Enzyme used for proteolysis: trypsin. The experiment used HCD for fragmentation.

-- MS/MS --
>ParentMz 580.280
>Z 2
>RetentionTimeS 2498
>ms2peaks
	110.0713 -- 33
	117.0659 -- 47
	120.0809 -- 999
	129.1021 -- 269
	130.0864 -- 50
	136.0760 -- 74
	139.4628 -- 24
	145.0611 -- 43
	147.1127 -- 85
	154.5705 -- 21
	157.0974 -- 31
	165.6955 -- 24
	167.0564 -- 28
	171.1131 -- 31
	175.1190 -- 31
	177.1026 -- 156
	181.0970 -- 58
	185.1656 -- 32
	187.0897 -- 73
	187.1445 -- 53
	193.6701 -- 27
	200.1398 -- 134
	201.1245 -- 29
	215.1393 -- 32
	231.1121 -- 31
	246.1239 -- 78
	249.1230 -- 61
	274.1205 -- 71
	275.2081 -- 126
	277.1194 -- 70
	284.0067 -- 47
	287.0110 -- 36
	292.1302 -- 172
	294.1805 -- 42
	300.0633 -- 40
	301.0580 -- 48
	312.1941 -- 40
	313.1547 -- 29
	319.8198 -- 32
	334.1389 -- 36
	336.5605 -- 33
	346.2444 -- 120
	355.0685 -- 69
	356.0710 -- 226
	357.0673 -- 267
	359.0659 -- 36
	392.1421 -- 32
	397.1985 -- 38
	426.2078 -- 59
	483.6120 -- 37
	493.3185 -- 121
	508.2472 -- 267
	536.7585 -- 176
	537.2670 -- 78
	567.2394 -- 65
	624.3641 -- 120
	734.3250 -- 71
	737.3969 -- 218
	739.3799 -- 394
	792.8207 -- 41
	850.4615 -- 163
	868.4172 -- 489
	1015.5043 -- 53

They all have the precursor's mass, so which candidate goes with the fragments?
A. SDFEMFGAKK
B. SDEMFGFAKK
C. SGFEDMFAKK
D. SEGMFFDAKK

C; SGFEDMFAKK.

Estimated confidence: 90%
Labelled peaks: 117.0659 a2; 120.0809 immonium F; 129.1021 y1-18; 130.0864 y1-17; 145.0611 b2; 147.1127 y1; 200.1398 int(AK); 249.1230 int(FE-28); 274.1205 b3-18; 275.2081 y2; 277.1194 int(FE); 292.1302 b3; 334.1389 int(GFE); 346.2444 y3; 392.1421 int(FED); 426.2078 y7-17^2; 493.3185 y4; 508.2472 y8^2; 536.7585 y9^2; 624.3641 y5; 739.3799 y6; 868.4172 y7; 1015.5043 y8